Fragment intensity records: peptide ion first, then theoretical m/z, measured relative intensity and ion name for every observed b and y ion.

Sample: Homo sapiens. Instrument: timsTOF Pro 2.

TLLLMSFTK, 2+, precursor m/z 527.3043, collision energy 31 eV
328.2231	56 b3
482.2609	75 y4
613.3014	36 y5
726.3855	100 y6
839.4695	49 y7

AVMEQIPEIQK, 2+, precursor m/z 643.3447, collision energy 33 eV
275.1714	41 y2
517.2980	100 y4
559.2545	38 b5
614.3508	59 y5
672.3385	28 b6
727.4349	62 y6
855.4935	33 y7
984.5360	36 y8
1115.5765	32 y9

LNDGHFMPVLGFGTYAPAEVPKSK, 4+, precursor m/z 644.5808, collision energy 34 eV
362.2398	27 y3
428.2504	50 y8^2
459.2926	40 y4
624.3351	100 y12^2
684.3100	47 b6
687.4036	51 y6
758.4407	34 y7
782.9221	41 y15^2
815.3505	25 b7
855.4935	70 y8
926.5306	48 y9
1011.4717	59 b9
1089.5939	61 y10
1124.5558	53 b10

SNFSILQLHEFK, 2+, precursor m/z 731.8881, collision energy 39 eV
294.1812	78 y2
349.1506	35 b3
423.2238	89 y3
436.1827	63 b4
549.2667	43 b5
560.2827	69 y4
673.3668	42 y5
801.4254	13 y6
903.4935	35 b8
914.5094	100 y7
1027.5935	47 y8
1040.5524	46 b9
1114.6255	36 y9
1169.5950	39 b10
1261.6940	24 y10

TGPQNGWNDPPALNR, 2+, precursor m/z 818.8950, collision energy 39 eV
384.1878	100 b4
402.2459	53 y3
570.3358	17 y5
667.3886	32 y6
741.3315	58 b7
782.4155	52 y7
896.4584	42 y8
970.4013	25 b9
1082.5377	41 y9
1253.6022	49 y11

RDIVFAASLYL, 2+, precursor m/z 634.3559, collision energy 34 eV
295.1652	72 y2
484.2878	70 b4
631.3562	80 b5
702.3933	100 b6
773.4305	15 b7
860.4625	40 b8
973.5466	99 b9
1136.6099	39 b10

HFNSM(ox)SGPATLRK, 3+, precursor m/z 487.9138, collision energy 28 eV
343.2214	100 y6^2
517.3456	73 y4
532.2819	73 y10^2
588.3828	93 y5
633.2449	63 b5
662.8375	83 y12^2
685.4355	40 y6
742.4570	59 y7
777.2985	77 b7
829.4890	37 y8

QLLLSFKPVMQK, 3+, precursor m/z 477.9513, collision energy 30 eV
242.1499	61 b2
275.1714	85 y2
301.6702	56 y5^2
482.7679	41 y8^2
539.3099	43 y9^2
595.8519	27 y10^2
602.3331	100 y5
730.4280	33 y6
877.4964	22 y7
964.5284	32 y8
1077.6125	29 y9

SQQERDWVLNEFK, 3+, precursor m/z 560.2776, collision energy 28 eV
465.7068	75 b7^2
515.2410	54 b8^2
537.2667	73 y4
603.8170	95 y9^2
629.3002	37 b5
650.3508	68 y5
668.3382	74 y10^2
732.3675	100 y11^2
744.3271	35 b6
749.4192	52 y6
796.3968	91 y12^2
930.4064	36 b7
1029.4749	30 b8
1142.5588	5 b9

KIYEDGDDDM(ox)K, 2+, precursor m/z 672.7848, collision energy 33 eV
409.1751	67 y3
649.3192	67 b5
696.2505	53 y6
811.2775	25 y7
940.3200	30 y8
1051.4215	38 b9
1103.3834	100 y9